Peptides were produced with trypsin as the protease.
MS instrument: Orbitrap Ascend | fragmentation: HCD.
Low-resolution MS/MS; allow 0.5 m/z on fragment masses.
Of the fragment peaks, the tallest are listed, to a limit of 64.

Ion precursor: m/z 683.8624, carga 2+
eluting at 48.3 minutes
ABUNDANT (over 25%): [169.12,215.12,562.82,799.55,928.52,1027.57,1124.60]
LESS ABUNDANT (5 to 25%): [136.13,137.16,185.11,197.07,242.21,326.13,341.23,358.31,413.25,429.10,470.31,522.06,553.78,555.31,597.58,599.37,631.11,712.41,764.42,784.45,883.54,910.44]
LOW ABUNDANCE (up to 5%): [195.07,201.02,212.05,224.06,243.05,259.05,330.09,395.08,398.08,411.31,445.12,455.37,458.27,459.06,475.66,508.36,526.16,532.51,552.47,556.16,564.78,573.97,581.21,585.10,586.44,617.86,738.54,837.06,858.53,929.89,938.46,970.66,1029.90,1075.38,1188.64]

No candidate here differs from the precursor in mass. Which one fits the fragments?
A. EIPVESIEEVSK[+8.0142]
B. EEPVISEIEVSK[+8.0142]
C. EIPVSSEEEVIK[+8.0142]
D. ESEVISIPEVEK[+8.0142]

Choose A, EIPVESIEEVSK[+8.0142]. b and y ions matched: 11 for A, 9 for B, 6 for C and 1 for D.

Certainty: secure, 99%
What each peak is: 242.21 y2, 341.23 y3, 470.31 y4, 599.37 y5, 712.41 y6, 799.55 y7, 928.52 y8, 1027.57 y9, 1124.60 y10, 562.82 y10^2+, 910.44 y8-H2O, 553.78 y10-H2O^2+, 215.12 a2, 411.31 a4